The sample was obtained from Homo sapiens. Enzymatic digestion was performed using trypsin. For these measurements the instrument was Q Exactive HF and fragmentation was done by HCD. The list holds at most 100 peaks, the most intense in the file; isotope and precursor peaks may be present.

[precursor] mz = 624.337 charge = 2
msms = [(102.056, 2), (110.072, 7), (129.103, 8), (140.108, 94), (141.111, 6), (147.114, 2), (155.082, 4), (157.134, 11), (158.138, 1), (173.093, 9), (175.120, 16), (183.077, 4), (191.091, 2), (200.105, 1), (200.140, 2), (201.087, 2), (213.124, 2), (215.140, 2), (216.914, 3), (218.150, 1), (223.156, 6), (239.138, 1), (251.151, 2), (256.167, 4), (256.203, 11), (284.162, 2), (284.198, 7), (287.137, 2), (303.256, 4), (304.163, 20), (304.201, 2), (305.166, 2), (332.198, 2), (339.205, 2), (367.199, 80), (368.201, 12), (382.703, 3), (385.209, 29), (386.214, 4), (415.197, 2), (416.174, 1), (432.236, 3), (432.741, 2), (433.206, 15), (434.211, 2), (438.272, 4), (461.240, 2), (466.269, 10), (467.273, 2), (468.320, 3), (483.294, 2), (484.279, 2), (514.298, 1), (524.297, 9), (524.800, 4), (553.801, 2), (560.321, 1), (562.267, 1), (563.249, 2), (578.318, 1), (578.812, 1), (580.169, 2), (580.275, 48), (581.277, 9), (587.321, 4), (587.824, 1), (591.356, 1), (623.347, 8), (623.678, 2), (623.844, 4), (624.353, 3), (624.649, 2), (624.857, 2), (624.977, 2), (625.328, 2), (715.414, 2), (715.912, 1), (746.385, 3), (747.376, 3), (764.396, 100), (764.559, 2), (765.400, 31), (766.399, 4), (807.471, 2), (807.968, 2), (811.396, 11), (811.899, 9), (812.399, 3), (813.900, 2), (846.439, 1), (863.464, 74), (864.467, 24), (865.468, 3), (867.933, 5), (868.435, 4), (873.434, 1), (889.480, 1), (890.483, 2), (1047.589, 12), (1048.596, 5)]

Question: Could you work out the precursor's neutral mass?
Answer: 1246.659 Da, which is the difference m/z − 1.00728 multiplied by 2.

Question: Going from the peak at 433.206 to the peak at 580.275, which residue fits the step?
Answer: The distance between the peaks is 147.069, which fits the residue mass of phenylalanine (F), 147.068.

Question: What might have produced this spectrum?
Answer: EAK[+56.0262]VK[+56.0262]FEER, probable, 90%

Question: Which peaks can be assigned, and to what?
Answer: 175.120 is y1, 304.163 is y2, 433.206 is y3, 580.275 is y4, 764.396 is y5, 382.703 is y5^2, 863.464 is y6, 432.236 is y6^2, 1047.589 is y7, 524.297 is y7^2, 201.087 is b2, 385.209 is b3, 484.279 is b4, 287.137 is y2-NH3, 415.197 is y3-H2O, 416.174 is y3-NH3, 562.267 is y4-H2O, 563.249 is y4-NH3, 746.385 is y5-H2O, 747.376 is y5-NH3, 846.439 is y6-NH3, 183.077 is b2-H2O, 367.199 is b3-H2O, 466.269 is b4-H2O, 102.056 is a1, 173.093 is a2, 256.167 is int. AK[+56.0262], 256.203 is int. K[+56.0262]V-CO, 284.198 is int. K[+56.0262]V, 304.201 is int. K[+56.0262]F-CO, 332.198 is int. K[+56.0262]F, 461.240 is int. K[+56.0262]FE, 468.320 is int. K[+56.0262]VK[+56.0262], 305.166 is y2 13C, 368.201 is b3-H2O 13C, 386.214 is b3 13C, 432.741 is y6^2 13C, 434.211 is y3 13C, 467.273 is b4-H2O 13C, 524.800 is y7^2 13C, 581.277 is y4 13C, 765.400 is y5 13C, 766.399 is y5 13C2, 864.467 is y6 13C, 865.468 is y6 13C2, 1048.596 is y7 13C

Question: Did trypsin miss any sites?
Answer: It has none.

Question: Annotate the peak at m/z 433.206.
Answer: The identity of the m/z 433.206 peak is y3: the last 3 residues (EER), charge 1+.

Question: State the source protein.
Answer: Large ribosomal subunit protein eL27 (RPL27, P61353), residues 113 to 121.